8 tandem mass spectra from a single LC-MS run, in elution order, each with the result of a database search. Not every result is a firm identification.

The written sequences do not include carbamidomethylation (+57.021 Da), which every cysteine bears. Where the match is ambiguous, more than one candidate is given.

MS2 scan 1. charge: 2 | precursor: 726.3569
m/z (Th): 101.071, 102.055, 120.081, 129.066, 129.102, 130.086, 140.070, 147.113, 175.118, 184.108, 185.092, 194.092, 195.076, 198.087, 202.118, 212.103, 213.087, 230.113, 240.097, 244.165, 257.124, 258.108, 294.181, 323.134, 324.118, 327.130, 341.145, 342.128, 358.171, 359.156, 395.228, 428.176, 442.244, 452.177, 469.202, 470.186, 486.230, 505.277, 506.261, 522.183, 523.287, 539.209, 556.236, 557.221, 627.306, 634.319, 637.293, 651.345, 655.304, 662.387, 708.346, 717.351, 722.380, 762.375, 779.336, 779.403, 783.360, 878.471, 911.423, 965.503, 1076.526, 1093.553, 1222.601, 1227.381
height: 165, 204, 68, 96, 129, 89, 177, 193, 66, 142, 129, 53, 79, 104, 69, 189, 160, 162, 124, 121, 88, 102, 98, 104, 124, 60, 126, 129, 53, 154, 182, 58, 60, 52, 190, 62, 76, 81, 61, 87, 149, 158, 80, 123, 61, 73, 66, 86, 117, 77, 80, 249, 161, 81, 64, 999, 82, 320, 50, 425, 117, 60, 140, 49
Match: QTEQSVGAQQTFK
Certainty: firm, 99%
Marked peaks: 779.403 is y7, 965.503 is y9, 878.471 is y8, 717.351 is p-H2O^2+, 102.055 is immonium E, 147.113 is y1, 469.202 is b4-H2O, 212.103 is b2-H2O, 395.228 is y3, 101.071 is a1, 230.113 is b2, 722.380 is y6, 213.087 is b2-NH3, 359.156 is b3, 523.287 is y4, 1222.601 is y11, 342.128 is b3-NH3, 129.102 is y1-H2O, 341.145 is b3-H2O, 240.097 is int. EQ-H2O, 557.221 is b5-NH3, 655.304 is b6-H2O, 1076.526 is y10-NH3, 258.108 is int. EQ, 294.181 is y2, 129.066 is int. GA, 130.086 is y1-NH3, 257.124 is int. QQ, 651.345 is y5, 783.360 is b8-H2O, 762.375 is y7-NH3, 505.277 is y4-H2O, 556.236 is b5-H2O, 634.319 is y5-NH3, 202.118 is a2, 120.081 is immonium F, 470.186 is b4-NH3, 506.261 is y4-NH3, 1093.553 is y10, 358.171 is int. QQT, 911.423 is b9-H2O

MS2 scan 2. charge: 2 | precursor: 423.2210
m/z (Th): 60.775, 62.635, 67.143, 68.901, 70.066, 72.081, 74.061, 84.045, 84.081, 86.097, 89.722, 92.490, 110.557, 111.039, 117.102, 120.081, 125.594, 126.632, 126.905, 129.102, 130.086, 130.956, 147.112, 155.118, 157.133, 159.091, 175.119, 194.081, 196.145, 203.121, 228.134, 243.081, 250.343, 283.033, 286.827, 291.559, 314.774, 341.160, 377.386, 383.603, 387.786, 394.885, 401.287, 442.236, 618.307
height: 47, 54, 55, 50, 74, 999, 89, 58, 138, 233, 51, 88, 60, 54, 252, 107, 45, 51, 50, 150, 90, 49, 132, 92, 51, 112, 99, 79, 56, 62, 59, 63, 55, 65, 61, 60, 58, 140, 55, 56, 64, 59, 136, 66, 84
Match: no peptide assigned

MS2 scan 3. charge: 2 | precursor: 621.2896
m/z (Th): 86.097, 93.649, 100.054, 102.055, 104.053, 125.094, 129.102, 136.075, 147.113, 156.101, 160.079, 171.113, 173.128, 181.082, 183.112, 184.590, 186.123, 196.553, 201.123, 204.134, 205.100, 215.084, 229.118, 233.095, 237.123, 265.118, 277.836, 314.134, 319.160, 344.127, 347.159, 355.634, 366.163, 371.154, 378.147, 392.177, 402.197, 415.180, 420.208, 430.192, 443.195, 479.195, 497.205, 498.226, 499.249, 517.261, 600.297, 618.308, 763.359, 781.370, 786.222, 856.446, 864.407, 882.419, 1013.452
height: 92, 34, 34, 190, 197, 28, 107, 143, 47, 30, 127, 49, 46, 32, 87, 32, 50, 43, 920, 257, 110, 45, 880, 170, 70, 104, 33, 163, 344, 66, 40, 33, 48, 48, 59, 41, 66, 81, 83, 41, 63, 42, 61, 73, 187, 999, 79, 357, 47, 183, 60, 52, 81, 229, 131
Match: unknown

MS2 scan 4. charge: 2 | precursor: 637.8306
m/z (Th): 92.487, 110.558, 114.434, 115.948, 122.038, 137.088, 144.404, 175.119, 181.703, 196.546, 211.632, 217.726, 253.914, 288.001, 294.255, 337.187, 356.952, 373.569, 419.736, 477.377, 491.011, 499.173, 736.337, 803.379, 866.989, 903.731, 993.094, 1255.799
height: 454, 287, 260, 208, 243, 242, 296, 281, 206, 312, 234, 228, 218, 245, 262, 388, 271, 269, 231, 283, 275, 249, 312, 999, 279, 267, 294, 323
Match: unidentified

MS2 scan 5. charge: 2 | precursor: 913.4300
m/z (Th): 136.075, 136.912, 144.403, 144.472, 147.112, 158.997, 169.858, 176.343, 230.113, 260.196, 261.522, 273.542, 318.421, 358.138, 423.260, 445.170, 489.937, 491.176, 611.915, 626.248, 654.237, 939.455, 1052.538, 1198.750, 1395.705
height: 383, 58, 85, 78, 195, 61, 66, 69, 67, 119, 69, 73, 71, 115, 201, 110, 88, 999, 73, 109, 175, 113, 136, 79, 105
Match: not identified

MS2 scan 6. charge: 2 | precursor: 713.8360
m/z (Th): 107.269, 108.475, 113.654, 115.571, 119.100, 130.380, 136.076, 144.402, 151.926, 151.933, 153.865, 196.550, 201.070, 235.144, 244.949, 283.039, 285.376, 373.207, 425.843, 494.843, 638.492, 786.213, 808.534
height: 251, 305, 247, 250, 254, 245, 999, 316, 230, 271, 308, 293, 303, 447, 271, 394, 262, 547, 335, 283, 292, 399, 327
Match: no reliable match

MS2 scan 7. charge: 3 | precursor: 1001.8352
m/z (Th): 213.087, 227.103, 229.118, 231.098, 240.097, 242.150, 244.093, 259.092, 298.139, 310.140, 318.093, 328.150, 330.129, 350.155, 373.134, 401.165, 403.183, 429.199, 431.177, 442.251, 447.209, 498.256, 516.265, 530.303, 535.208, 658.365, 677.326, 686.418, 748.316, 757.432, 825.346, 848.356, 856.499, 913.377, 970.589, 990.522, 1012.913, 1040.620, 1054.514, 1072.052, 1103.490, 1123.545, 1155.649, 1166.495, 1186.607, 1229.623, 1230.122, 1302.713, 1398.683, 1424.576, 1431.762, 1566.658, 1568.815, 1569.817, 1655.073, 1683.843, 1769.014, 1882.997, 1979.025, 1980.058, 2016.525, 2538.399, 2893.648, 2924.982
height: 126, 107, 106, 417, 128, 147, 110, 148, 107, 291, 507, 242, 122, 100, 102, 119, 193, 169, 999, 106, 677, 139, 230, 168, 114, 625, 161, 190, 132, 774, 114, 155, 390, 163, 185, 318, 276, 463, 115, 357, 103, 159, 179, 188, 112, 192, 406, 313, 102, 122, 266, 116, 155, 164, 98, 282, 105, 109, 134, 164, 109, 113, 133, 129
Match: no peptide assigned

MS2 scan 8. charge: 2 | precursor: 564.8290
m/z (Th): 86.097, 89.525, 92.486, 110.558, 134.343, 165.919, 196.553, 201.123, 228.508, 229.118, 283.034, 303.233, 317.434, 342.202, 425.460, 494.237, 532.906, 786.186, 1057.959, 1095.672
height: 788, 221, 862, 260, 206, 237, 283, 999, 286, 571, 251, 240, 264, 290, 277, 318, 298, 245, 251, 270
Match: not identified

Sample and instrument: This sample is of Sparus aurata origin. Conditions of this sample: material: liver; trial: hypoxia; time: 48 h. Protein digestion was performed with trypsin. The data come from Q Exactive.